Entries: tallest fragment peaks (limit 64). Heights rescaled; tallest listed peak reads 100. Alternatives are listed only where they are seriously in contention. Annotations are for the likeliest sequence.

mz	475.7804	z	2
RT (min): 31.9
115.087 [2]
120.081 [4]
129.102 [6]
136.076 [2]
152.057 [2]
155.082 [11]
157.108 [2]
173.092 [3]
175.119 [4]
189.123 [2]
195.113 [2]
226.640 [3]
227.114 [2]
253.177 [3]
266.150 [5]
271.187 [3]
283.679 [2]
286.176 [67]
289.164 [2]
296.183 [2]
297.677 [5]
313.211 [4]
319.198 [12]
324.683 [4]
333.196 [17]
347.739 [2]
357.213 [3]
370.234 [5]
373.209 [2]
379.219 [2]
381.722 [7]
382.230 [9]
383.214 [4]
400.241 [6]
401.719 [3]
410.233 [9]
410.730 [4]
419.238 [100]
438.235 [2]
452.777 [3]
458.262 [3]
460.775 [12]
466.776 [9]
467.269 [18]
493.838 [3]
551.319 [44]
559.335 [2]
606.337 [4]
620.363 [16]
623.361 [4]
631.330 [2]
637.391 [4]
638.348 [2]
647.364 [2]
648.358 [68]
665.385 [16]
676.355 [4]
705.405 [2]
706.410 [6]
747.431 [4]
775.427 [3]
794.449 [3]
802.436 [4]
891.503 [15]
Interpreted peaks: 155.082 = internal PG | 189.123 = y2 | 195.113 = internal PP | 266.150 = internal PPA | 286.176 = y3 | 289.164 = b5-NH3^2 | 296.183 = b2-NH3 | 297.677 = b5^2 | 313.211 = b2 | 324.683 = b6-NH3^2 | 333.196 = b6^2 | 357.213 = y4 | 373.209 = b7-NH3^2 | 381.722 = b7^2 | 382.230 = b3-H2O | 383.214 = b3-NH3 | 400.241 = b3 | 401.719 = b8-NH3^2 | 410.233 = b8^2 | 466.776 = precursor-H2O^2 | 467.269 = precursor-NH3^2 | 551.319 = y6 | 637.391 = a6 | 638.348 = y7 | 648.358 = b6-NH3 | 665.385 = b6 | 794.449 = y8 | 802.436 = b8-NH3
Interpretation: RRSPPAPGL
Assignment confidence: 99%
Molecular formula: C41H71N15O11
Theoretical neutral mass: 949.5457 Da
Error: +0.5 ppm
Share of listed intensity explained: 57%
Bond coverage: 7 of 8
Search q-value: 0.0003
Protein match: Fos-related antigen 2 (FOSL2, P15408)
Position in protein: 198-206
Taxon: Homo sapiens
Observed mass: 949.546 Da

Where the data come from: Material from Homo sapiens was analysed. Protease digestion: not performed. Recorded with HCD fragmentation (instrument: Orbitrap Fusion Lumos).